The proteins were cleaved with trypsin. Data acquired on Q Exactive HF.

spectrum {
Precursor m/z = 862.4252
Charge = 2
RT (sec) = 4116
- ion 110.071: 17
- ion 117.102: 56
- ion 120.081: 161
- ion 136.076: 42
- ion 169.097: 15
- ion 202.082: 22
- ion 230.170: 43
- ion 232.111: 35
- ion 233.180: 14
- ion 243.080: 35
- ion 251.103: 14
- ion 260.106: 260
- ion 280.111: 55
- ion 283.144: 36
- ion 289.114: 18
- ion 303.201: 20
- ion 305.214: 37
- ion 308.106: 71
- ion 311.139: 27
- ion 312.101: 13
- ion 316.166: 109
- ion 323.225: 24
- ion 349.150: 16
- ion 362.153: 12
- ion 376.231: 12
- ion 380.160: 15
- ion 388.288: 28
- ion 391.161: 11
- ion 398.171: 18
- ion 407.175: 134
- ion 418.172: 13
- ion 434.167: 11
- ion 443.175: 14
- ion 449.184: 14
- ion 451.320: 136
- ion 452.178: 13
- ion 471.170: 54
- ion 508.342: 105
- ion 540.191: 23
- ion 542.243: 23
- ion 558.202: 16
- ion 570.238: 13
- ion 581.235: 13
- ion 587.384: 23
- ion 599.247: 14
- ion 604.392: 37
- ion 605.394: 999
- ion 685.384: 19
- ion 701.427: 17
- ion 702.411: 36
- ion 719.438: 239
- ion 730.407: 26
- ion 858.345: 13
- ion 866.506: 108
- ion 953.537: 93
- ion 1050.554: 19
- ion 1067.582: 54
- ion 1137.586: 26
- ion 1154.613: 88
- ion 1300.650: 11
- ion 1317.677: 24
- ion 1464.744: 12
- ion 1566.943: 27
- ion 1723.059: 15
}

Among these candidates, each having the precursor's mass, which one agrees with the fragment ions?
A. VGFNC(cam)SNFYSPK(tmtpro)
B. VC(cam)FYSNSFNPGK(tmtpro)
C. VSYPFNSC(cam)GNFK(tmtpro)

Chosen: B (VC(cam)FYSNSFNPGK(tmtpro)). The counts of b and y ions that match are 1 for A, 14 for B and 1 for C.

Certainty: confident
Ion assignments: 120.08: imm. F, 136.08: imm. Y, 202.08: internal-SN, 232.11: a2, 251.10: internal-YS, 260.11: b2, 280.11: internal-C(cam)F-CO, 283.14: internal-FY-CO, 289.11: internal-SNS, 305.21: whole tag, 308.11: internal-C(cam)F, 311.14: internal-FY, 349.15: internal-NSF, 380.16: internal-FYS-H2O, 398.17: internal-FYS, 407.18: b3, 451.32: y1, 452.18: internal-YSNS, 471.17: internal-C(cam)FY, 508.34: y2, 542.24: a4, 558.20: internal-C(cam)FYS, 570.24: b4, 587.38: y3-H2O, 605.39: y3, 701.43: y4-H2O, 702.41: y4-NH3, 719.44: y4, 858.35: b7, 866.51: y5, 953.54: y6, 1050.55: y7-NH3, 1067.58: y7, 1137.59: y8-NH3, 1154.61: y8, 1300.65: y9-NH3, 1317.68: y9, 1464.74: y10